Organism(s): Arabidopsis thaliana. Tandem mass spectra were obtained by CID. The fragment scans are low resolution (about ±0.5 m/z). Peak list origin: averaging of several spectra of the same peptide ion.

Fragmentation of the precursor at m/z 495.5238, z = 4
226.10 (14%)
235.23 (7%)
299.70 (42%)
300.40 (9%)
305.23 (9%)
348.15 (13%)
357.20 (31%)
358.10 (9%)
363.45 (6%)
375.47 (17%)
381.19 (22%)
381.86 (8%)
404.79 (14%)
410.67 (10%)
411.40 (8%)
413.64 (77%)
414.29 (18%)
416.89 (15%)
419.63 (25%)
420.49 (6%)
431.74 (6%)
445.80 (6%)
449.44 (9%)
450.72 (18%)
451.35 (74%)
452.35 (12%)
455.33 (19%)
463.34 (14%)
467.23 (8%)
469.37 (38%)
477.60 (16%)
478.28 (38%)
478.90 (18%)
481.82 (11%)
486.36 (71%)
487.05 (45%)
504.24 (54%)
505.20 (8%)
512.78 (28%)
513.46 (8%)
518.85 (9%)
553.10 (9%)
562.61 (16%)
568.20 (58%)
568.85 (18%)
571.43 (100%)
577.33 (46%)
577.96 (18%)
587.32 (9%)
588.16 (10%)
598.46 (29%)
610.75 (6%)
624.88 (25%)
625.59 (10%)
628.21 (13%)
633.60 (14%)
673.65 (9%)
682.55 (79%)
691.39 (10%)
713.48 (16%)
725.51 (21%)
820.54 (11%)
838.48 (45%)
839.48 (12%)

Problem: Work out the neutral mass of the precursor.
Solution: The m/z less the proton mass (1.00728), all multiplied by 4, is 1978.066 Da.

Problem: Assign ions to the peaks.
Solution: y1 +K(itraq8) = 451.35; y2 +F = 598.46; y2++ = 299.70; y3 +D = 713.48; y5++ +EL = 478.28; y6++ +W = 571.43; y7++ +L = 628.21; b2 +(itraq8)-GT = 463.34; b4 +FD = 725.51; b4++ = 363.45; b5 +L = 838.48; b6++ +W = 512.78; b7++ +E = 577.33; b9++ +LD = 691.39; b9-H2O++ = 682.55; y1 isotope = 452.35; b5 isotope = 839.48

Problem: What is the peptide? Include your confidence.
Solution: (itraq8)-GTFDLWELDFK(itraq8)
Confidence: 99%
Alternatives: none